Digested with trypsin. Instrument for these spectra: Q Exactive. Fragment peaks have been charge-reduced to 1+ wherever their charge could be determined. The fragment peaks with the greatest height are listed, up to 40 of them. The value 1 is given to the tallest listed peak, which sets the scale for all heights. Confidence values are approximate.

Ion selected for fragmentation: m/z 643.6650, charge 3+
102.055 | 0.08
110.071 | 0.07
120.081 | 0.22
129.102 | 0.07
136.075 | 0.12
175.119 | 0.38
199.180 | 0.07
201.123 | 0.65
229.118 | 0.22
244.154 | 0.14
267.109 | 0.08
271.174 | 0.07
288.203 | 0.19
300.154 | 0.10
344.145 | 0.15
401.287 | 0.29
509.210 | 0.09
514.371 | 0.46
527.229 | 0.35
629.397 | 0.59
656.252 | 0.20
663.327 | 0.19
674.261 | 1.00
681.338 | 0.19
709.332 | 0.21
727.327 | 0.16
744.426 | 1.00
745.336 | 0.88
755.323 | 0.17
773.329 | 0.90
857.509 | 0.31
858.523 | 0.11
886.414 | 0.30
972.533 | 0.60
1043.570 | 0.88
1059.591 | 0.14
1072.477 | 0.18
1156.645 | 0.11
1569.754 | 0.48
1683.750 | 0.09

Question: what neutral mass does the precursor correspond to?
Result 1927.973 Da; calc: (m/z − 1.00728) × 3.

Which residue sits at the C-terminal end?
R = arginine.

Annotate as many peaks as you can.
175.119	y1+ +R
288.203	y2+ +I
401.287	y3+ +L
514.371	y4+ +I
629.397	y5+ +D
744.426	y6+ +D
857.509	y7+ +L
972.533	y8+ +D
1043.570	y9+ +A
1156.645	y10+ +L
267.109	b2+ +EH
527.229	b4+ +LM(ox)
674.261	b5+ +M(ox)
773.329	b6+ +V
886.414	b7+ +L
1072.477	b9+ +AD
271.174	y2-NH3+
656.252	b5-H2O+
709.332	b6-CH4SO+
755.323	b6-H2O+
102.055	a1+
745.336	a6+
201.123	internal-DL-CO
229.118	internal-DL
300.154	internal-LAD
344.145	internal-DLD
110.071	imm. H

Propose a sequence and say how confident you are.
EHLM(ox)M(ox)VLADLDDILIR, very strong, 99%

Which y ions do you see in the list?
y1, y2, y3, y4, y5, y6, y7, y8, y9 and y10.